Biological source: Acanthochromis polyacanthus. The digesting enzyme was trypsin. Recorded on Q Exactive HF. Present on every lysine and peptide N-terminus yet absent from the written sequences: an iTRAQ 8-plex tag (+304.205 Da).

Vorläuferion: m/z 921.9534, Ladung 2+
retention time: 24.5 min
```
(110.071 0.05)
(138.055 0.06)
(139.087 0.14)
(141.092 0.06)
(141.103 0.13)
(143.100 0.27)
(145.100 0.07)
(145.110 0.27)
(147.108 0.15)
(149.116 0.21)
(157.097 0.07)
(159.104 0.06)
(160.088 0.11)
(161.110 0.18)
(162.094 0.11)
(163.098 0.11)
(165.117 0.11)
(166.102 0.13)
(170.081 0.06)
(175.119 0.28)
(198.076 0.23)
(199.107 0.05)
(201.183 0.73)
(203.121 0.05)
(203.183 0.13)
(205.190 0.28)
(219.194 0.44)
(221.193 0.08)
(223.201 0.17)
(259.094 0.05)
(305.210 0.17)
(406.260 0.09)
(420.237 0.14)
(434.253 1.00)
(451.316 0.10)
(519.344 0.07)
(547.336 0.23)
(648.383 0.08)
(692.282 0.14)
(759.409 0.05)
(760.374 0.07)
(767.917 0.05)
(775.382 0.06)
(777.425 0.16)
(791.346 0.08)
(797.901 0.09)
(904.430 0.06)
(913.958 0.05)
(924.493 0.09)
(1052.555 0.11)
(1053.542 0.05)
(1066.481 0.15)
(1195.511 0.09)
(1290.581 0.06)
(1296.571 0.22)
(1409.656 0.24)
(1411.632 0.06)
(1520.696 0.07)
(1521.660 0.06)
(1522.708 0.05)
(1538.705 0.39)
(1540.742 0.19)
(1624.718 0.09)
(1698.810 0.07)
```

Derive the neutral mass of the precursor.
1841.892 Da [(m/z − 1.00728) × 2].

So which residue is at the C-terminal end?
That is glutamate (E).

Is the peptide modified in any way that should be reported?
No, nothing to report.

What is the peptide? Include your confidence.
EITEFQVGRDDTE, probability 99%

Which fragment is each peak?
b1 434.253
y12 1409.656
b2 547.336
y11 1296.571
intact tag 305.210
b4 777.425
y9 1066.481
y6 692.282
b6 1052.555
y10 1195.511
b11++ 797.901
b5 924.493
a1 406.260
b3 648.383
y7 791.346
a2 519.344
b4-H2O 759.409

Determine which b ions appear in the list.
b1, b2, b3, b4, b5, b6 and b11.